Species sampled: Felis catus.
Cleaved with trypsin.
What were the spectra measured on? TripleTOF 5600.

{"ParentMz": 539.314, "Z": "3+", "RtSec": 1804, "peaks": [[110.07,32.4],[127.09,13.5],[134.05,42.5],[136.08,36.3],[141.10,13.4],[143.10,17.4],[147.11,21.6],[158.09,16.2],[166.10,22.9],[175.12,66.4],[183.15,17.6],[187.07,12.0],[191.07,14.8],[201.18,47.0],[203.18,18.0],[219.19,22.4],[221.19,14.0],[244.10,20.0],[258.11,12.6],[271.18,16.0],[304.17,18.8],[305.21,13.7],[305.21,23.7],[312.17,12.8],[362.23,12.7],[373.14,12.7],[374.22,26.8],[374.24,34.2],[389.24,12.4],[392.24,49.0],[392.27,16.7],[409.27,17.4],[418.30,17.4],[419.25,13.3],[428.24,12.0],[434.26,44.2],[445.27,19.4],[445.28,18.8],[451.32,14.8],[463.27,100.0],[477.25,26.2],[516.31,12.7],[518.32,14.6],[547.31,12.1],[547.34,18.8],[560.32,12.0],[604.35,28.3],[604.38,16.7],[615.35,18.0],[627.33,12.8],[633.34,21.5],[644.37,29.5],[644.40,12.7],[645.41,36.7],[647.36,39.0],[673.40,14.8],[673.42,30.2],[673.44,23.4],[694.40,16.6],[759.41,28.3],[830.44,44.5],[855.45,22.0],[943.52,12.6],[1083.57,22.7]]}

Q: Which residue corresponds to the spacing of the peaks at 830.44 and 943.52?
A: Between the peaks lies a gap of 113.08, matching leucine or isoleucine (L/I), for which the residue mass is 113.08.

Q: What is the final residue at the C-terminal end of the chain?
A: Arginine (R).

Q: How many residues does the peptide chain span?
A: Length: 12 residues.

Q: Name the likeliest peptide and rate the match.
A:
1. [iTRAQ8plex]-SAPLIADQEVLR: near certain

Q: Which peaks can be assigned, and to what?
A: y1 175.12 | y4 516.31 | y5 644.37 | y6 759.41 | y7 830.44 | y8 943.52 | b1 392.24 | b2 463.27 | b4 673.42 | y1-NH3 158.09 | y2-NH3 271.18 | b2-H2O 445.27 | whole tag 305.21

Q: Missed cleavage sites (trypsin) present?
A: No site was missed.